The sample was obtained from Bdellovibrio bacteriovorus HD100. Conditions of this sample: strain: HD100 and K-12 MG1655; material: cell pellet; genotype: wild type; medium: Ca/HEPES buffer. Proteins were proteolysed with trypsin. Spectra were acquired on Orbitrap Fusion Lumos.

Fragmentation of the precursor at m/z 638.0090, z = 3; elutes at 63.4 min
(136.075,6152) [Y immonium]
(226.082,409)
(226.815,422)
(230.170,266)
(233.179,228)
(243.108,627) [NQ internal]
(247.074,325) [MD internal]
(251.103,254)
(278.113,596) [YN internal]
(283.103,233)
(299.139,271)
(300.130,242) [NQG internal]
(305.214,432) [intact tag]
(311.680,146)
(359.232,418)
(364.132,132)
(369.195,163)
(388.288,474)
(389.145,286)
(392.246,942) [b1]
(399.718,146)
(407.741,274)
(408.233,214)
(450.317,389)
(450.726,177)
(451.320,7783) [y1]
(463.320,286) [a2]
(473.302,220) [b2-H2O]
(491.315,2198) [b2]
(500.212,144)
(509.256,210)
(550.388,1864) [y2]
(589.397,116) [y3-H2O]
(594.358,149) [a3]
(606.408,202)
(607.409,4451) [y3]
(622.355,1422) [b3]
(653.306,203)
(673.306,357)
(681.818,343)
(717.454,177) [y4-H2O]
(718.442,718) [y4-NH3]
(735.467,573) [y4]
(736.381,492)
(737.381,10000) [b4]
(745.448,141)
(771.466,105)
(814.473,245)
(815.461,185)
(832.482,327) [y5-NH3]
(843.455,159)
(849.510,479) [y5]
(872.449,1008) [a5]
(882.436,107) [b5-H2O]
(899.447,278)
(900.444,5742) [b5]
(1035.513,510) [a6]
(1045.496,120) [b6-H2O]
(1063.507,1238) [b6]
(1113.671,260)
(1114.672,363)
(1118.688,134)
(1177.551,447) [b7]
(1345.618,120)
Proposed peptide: [+304.2071]-SVMDYYNQGVK[+304.2071]
Posterior probability: 99%
PTMs: a TMTpro tag on the N-terminus and a TMTpro tag on K11 | Calculated mass: 1911.0057 Da | Share of listed intensity explained: 85% | Bonds covered: 10 of 10 | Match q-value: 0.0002 | Protein: PA14 domain-containing protein (Bd3184, Q6MIH4) | Protein positions: 96-106 | Stretches of unproven order: none